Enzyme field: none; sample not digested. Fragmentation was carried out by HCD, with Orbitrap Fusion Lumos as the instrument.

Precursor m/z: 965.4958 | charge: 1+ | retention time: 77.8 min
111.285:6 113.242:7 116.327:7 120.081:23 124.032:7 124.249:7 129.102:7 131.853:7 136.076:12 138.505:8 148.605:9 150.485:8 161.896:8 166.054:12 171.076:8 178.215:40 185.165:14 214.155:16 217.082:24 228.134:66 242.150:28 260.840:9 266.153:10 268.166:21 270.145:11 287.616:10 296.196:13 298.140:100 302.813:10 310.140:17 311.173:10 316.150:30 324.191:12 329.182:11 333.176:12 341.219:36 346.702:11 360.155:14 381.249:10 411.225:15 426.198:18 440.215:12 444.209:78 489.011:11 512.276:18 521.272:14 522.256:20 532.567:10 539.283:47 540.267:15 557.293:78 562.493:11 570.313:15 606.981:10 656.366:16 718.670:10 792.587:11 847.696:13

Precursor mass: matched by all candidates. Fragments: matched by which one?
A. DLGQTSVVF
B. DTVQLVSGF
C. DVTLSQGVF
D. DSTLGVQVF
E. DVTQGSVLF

DTVQLVSGF, listed as B. b and y ions matched: 0 for A, 6 for B, 1 for C, 0 for D and 2 for E.

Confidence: 99%
Annotated peaks:
120.081 Imm-F
217.082 b(2)
310.140 y(3)
311.173 internal TVQ-H2O
316.150 b(3)
329.182 internal TVQ
341.219 internal VQL
426.198 b(4)-H2O
444.209 b(4)
539.283 b(5)-H2O
540.267 b(5)-NH3
557.293 b(5)
656.366 b(6)